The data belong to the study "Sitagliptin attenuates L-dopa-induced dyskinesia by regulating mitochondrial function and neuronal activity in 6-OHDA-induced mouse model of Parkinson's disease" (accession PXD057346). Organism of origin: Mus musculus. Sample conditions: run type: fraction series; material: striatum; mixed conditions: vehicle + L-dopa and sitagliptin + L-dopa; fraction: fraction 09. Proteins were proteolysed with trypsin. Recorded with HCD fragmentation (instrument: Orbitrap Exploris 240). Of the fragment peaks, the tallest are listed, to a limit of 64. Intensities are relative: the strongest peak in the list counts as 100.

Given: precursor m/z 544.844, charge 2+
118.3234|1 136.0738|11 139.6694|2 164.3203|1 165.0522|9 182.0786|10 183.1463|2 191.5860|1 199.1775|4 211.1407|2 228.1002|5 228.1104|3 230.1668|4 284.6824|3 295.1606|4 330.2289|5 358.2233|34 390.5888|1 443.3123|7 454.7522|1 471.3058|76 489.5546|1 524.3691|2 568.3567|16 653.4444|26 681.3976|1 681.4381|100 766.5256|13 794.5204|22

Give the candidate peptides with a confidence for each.
(tmt)-QLPLLLY
Match confidence: good, 90%
Could also be: (tmt)-QLPILLY (speculative, 10%)

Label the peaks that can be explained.
681.44 (b(4)), 471.31 (b(2)), 358.22 (b(1)), 653.44 (a(4)), 794.52 (b(5)), 568.36 (b(3)), 766.53 (a(5)), 136.07 (imm. Y), 182.08 (y(1)), 443.31 (a(2)), 330.23 (a(1)), 295.16 (y(2)), 230.17 (cleaved tag), 183.15 (int. LP-CO), 211.14 (int. LP)

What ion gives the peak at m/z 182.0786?
The ion y(1) gives the peak at m/z 182.0786; it corresponds to the last residue (Y), charge 1+.